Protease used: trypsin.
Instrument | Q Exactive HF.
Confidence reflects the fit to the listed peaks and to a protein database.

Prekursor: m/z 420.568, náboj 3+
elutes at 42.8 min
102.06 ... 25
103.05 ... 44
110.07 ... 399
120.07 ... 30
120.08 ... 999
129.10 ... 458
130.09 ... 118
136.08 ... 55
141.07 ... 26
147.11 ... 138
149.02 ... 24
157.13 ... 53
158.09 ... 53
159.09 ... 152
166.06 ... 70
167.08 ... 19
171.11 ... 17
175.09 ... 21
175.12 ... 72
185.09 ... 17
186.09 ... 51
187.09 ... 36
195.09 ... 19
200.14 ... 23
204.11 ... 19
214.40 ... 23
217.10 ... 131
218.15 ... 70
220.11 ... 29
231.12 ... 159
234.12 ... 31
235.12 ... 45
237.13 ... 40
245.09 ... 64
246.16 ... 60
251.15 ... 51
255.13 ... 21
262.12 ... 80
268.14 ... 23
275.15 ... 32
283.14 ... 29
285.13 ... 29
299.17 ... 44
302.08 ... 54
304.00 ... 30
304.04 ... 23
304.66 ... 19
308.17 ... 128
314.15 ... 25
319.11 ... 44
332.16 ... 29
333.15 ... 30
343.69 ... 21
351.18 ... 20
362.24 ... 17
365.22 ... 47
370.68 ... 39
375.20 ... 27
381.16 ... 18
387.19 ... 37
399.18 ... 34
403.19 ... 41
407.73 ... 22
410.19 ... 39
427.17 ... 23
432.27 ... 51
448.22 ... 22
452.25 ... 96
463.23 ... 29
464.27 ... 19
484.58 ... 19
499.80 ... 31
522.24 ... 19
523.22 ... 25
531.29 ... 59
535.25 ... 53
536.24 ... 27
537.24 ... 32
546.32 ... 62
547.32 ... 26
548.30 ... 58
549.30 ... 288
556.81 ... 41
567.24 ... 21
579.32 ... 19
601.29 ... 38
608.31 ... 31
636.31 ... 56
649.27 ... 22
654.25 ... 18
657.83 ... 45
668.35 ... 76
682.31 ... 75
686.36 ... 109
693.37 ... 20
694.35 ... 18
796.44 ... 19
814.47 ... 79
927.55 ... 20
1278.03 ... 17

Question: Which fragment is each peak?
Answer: {"147.11": "y1", "218.15": "y2", "365.22": "y3", "452.25": "y4", "549.30": "y5", "275.15": "y5²⁺", "686.36": "y6", "343.69": "y6²⁺", "814.47": "y7", "407.73": "y7²⁺", "927.55": "y8", "464.27": "y8²⁺", "499.80": "y9²⁺", "556.81": "y10²⁺", "262.12": "b2", "333.15": "b3", "129.10": "y1-H2O", "130.09": "y1-NH3", "200.14": "y2-H2O", "531.29": "y5-H2O", "668.35": "y6-H2O", "796.44": "y7-H2O", "548.30": "y10-NH3²⁺", "245.09": "b2-NH3", "693.37": "b6-H2O", "694.35": "b6-NH3", "234.12": "a2", "158.09": "internal NA-CO", "167.08": "internal PS-H2O", "185.09": "internal PS", "186.09": "internal NA", "235.12": "internal HP", "299.17": "internal NAI", "314.15": "internal PSF-H2O", "332.16": "internal PSF", "403.19": "internal PSFA", "110.07": "imm. H", "120.08": "imm. F"}

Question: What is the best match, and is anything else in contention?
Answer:
1) FNAIKHPSFAK (confidence 99%)

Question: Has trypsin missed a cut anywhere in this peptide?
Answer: missed=1; after K5.

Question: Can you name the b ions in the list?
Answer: b2 and b3.

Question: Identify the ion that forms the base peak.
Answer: The ion at m/z 120.08 is imm. F, corresponding to the immonium ion of phenylalanine.

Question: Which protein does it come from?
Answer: Methyl-accepting chemotaxis protein (HCBAA847_2185, A0AAI8MPP3), residues 244 to 254.